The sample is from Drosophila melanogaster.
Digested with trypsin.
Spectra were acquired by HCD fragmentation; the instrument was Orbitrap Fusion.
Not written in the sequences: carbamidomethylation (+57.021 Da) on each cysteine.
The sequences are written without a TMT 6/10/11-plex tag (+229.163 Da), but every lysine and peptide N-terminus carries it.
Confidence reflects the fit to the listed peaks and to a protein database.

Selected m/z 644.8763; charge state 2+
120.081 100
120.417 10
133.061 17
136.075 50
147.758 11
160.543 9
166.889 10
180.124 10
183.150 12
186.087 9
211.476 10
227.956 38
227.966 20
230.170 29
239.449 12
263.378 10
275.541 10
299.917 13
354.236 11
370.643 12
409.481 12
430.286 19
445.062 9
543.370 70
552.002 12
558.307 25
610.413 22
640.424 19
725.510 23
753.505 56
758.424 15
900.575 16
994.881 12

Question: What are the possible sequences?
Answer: ISLPIFAQGN (confidence 0.99)

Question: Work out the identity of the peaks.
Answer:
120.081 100 imm. F
120.417 10 ?
133.061 17 y1
136.075 50 ?
147.758 11 ?
160.543 9 ?
166.889 10 ?
180.124 10 ?
183.150 12 ?
186.087 9 internal QG
211.476 10 ?
227.956 38 ?
227.966 20 ?
230.170 29 cleaved tag
239.449 12 ?
263.378 10 ?
275.541 10 ?
299.917 13 ?
354.236 11 ?
370.643 12 ?
409.481 12 ?
430.286 19 b2
445.062 9 ?
543.370 70 b3
552.002 12 ?
558.307 25 ?
610.413 22 ?
640.424 19 b4
725.510 23 a5
753.505 56 b5
758.424 15 ?
900.575 16 b6
994.881 12 ?

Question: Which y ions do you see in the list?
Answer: y1.

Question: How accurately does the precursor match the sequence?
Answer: The calculated m/z is 644.8768, so the error is -0.7 ppm.

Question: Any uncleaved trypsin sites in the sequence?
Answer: There are none.

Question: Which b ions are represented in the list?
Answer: b2, b3, b4, b5 and b6.